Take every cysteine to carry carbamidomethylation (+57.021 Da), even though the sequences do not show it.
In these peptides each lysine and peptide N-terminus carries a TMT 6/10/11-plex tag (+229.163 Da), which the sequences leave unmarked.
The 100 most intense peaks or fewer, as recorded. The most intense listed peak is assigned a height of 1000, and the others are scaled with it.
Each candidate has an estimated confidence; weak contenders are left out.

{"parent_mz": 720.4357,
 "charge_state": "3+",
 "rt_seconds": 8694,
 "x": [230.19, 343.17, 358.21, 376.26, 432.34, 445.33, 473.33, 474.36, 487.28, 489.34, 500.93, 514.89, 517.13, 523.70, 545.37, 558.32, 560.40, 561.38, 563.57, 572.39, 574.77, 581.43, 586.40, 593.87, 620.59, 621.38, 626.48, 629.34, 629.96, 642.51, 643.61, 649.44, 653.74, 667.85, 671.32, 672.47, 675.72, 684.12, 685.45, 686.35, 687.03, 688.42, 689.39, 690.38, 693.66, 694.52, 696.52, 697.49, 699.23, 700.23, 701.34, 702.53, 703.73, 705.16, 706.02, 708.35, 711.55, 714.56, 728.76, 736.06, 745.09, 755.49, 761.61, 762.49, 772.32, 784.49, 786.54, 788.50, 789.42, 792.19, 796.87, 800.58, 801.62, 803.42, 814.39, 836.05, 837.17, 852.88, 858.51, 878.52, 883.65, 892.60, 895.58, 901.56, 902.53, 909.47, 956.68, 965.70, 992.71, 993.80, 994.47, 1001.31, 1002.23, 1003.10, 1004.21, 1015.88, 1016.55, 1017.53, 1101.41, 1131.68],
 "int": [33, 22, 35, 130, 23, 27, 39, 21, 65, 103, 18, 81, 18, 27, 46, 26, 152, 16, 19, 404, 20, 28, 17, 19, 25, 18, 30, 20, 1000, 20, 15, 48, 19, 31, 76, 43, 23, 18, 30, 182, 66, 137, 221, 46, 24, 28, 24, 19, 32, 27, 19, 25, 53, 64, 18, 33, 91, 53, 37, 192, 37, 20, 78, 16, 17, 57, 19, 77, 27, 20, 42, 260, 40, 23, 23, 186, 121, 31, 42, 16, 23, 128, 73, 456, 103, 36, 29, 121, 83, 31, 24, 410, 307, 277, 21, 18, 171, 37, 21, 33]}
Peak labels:
  376.26 y(1) +K
  489.34 y(2) +L
  560.40 y(3) +A
  689.39 y(4) +E
  788.50 y(5) +V
  1016.55 y(7) +DL
  1131.68 y(8) +N[Deamidated]
  745.09 y(9) 2+ +K
  487.28 b(2) +QE
  558.32 b(3) +A
  514.89 b(5) 2+ +LK
  572.39 b(6) 2+ +N[Deamidated]
  629.96 b(7) 2+ +D
  686.35 b(8) 2+ +L
  800.58 b(10) 2+ +VE
  836.05 b(11) 2+ +A
  736.06 b(9) 2+ or y(9)-H2O 2+
  892.60 b(12) 2+ or y(12)-H2O 2+
  901.56 y(6) or y(12) 2+
  561.38 y(3) 13C
  690.38 y(4) 13C
  789.42 y(5) 13C
  1017.53 y(7) 13C
Best hit: QEALKN[Deamidated]DLVEALK [0.98]
Modifications: deamidation on N6
Chemical formula: C88[13C]12H170N19[15N]3O29
Theoretical neutral mass: 2158.2818 Da
Precursor mass error: +1.6 ppm
Matched intensity: 52%
Backbone bonds with an ion: 11 of 12
Protein: F-actin-capping protein subunit beta (CAPZB, P47756)
Position in protein: 255-267
Observed mass: 2158.285 Da
Stretches of unproven order: Q1-E2

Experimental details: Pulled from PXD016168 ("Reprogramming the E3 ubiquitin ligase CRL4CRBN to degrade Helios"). In terms of species, the sample is from Homo sapiens. The sample: run type: fraction series; strain: Jurkat; material: cells; health: T-cell acute lymphoblastic leukemia cell line; time: 4 hours; tmt channels: vehicle (DMSO) x3, ALV1 1 µM, ALV2 1 µM; fraction: 6. Protease for the digest: trypsin. Spectra were acquired by CID fragmentation; the instrument was Orbitrap Fusion Lumos. The fragment scans are low resolution (about ±0.5 m/z).